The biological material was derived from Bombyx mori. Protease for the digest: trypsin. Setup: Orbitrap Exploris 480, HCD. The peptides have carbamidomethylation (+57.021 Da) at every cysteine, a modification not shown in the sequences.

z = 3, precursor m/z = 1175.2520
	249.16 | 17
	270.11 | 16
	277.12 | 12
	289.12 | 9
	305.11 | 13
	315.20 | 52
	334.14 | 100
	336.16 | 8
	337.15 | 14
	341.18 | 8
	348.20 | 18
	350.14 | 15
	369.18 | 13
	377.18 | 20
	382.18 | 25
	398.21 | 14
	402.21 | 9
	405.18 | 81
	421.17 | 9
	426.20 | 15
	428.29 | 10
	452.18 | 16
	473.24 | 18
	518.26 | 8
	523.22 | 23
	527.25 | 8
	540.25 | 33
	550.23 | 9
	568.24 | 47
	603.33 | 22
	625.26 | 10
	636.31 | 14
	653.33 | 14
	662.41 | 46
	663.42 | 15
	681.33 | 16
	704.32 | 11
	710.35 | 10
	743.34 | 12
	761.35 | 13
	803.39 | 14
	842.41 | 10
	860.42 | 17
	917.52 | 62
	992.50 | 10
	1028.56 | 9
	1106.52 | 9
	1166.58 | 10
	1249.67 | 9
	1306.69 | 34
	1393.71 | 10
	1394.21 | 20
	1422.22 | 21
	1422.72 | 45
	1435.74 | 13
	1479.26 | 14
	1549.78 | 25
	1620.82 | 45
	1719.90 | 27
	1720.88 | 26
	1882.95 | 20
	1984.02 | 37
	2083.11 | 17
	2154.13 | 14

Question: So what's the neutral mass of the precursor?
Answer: With 1.00728 as the proton mass, (m/z − 1.00728) × 3 = 3522.734 Da.

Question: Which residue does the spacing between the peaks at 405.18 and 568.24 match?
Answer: For a gap of 163.06, the match is tyrosine (Y), with residue mass 163.06.

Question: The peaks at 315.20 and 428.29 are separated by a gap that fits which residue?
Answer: Gap 113.09: leucine or isoleucine (L/I), residue mass 113.08.

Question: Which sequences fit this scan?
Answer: GEFAYIGPDGVTYAVTYVANEGGFQPSAPHIPKA, probability 0.90

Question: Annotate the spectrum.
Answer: 270.11 (GPD internal), 277.12 (EF internal), 315.20 (y3), 334.14 (b3), 336.16 (TYA internal), 348.20 (PHI internal), 369.18 (PDGV internal), 377.18 (a4), 382.18 (FAY internal), 405.18 (b4), 428.29 (y4), 540.25 (a5), 550.23 (b5-H2O), 568.24 (b5), 603.33 (PSAPHI internal), 653.33 (a6), 662.41 (y6), 681.33 (b6), 917.52 (y9), 992.50 (y19^2), 1028.56 (y10-NH3), 1106.52 (b11), 1249.67 (y12), 1306.69 (y13), 1393.71 (y27^2), 1394.21 (y27^2+i), 1422.22 (y28^2), 1422.72 (y28^2+i), 1435.74 (y14), 1549.78 (y15), 1620.82 (y16), 1719.90 (y17), 1882.95 (y18), 1984.02 (y19), 2154.13 (y21)

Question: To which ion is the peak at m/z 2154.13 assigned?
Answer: m/z 2154.13 is y21: the last 21 residues (AVTYVANEGGFQPSAPHIPKA), charge 1+.